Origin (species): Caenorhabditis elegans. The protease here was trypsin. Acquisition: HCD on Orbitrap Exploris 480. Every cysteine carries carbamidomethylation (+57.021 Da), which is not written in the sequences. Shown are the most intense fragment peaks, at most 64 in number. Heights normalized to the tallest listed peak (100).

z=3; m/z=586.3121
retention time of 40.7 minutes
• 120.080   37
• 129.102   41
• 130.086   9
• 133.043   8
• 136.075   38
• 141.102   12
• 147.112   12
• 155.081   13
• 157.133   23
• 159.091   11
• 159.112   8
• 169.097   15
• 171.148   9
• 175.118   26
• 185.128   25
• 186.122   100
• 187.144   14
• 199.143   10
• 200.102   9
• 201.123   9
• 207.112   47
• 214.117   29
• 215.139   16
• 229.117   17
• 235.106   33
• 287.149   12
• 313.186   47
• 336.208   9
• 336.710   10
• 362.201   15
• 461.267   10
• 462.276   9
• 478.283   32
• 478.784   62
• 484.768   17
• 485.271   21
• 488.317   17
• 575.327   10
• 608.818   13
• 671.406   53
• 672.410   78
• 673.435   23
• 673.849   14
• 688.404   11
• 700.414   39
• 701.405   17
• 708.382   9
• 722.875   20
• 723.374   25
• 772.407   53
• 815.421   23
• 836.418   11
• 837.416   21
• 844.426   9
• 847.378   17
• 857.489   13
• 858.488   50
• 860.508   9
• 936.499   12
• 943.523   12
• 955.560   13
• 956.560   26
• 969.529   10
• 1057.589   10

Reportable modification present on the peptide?
Modifications to report: none.

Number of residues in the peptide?
Peptide length = 15 residues.

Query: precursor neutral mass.
1755.914 Da. Working: subtract the proton mass 1.00728 from the m/z, then multiply by 3.

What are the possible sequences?
NVVVECLKDPDISIR 0.99

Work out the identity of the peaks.
133.043 → C(cam) immonium
175.118 → y1
186.122 → a2
214.117 → b2
313.186 → b3
488.317 → y4
608.818 → y10 2+
722.875 → y12 2+
723.374 → y12 2+ isotope
772.407 → y13 2+
815.421 → y7
943.523 → y8

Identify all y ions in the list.
y1, y4, y7, y8, y10, y12 and y13.

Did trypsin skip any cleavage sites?
1 in total, after K8.

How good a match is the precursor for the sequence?
The m/z calculates to 586.3136, so the error is -2.5 ppm.

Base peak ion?
m/z 186.122 is identified as a2, representing the first 2 residues (NV), charge 1+, minus CO.